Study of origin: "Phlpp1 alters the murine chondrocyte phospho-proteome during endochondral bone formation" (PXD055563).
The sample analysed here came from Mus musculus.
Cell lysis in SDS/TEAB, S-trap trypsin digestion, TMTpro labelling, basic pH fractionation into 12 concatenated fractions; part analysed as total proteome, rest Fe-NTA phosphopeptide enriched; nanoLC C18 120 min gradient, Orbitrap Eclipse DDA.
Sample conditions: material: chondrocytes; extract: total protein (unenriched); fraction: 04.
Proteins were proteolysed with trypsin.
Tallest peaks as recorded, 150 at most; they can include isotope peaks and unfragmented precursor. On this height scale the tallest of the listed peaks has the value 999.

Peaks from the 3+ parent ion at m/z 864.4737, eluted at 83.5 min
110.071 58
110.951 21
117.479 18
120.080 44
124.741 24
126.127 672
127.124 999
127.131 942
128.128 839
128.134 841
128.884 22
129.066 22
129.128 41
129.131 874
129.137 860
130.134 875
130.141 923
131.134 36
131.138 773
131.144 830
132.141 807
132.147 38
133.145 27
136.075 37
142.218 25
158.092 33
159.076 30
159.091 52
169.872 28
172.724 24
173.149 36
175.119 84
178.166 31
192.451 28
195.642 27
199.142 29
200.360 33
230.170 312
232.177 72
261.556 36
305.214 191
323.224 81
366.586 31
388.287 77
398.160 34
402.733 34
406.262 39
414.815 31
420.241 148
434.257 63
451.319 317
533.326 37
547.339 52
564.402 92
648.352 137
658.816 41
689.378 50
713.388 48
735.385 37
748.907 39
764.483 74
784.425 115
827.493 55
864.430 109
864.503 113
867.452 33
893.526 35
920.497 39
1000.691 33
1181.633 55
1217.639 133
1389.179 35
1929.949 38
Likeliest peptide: (+304.21)-DIDSEK(+304.21)EAAMEAEIK(+304.21), probability 99%
Modified residues: a TMTpro tag on the N-terminus, a TMTpro tag on K6 and a TMTpro tag on K15
Elemental formula: C93[13C]21H190N20[15N]6O38S
Share of listed intensity explained: 84%
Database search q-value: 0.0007
Source protein: Transcription elongation regulator 1 (Tcerg1, Q8CGF7)
Species: Mus musculus
Order not shown by the fragments: E5-E7, A12-E13
Assignments: 451.319 is y1, 564.402 is y2, 764.483 is y4, 893.526 is y5, 420.241 is b1, 533.326 is b2, 648.352 is b3, 735.385 is b4, 713.388 is b7^2, 748.907 is b8^2, 784.425 is b9^2, 920.497 is y11-NH3^2, 305.214 is tag ion, 126.127 is reporter, 127.124 is reporter, 127.131 is reporter, 128.128 is reporter, 128.134 is reporter, 129.128 is reporter, 129.131 is reporter, 129.137 is reporter, 130.134 is reporter, 130.141 is reporter, 131.134 is reporter, 131.138 is reporter, 131.144 is reporter, 132.141 is reporter, 132.147 is reporter, 133.145 is reporter